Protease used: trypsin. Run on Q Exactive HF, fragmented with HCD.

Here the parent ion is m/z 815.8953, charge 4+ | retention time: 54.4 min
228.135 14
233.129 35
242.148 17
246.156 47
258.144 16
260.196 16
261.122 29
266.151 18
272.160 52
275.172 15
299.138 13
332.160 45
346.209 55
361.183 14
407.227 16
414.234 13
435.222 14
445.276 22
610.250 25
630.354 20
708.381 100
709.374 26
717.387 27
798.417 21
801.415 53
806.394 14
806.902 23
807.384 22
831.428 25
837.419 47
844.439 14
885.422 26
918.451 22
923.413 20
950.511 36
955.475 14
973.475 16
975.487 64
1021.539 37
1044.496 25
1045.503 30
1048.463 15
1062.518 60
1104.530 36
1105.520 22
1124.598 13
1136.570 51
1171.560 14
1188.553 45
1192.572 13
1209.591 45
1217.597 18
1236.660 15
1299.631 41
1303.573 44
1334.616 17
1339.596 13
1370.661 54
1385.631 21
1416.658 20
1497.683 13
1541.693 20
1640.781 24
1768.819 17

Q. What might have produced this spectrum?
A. TGIYYTDANGEDKLVQPSVFSGSNSNAVAQK, 99%

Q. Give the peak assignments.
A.
ion	m/z
y10	975.49
y11	1062.52
y3	346.21
b3	272.16
y12	1209.59
y11-NH3	1045.50
y7	717.39
y11-H2O	1044.50
y8	831.43
b15	1640.78
y4	445.28
y9	918.45
y6	630.35
b14	1541.69
int. AVA	242.15
b16	1768.82
a4	407.23
y2-NH3	258.14
y2	275.17
b4	435.22
y12-NH3	1192.57

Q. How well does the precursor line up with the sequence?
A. Calculated m/z: 815.8981; error: -3.4 ppm.

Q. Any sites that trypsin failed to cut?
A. Number missed: 1, directly after K13.

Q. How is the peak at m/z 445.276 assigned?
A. Assignment for m/z 445.276: y4, i.e. the last 4 residues (VAQK), charge 1+.

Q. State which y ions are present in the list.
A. y2, y3, y4, y6, y7, y8, y9, y10, y11 and y12.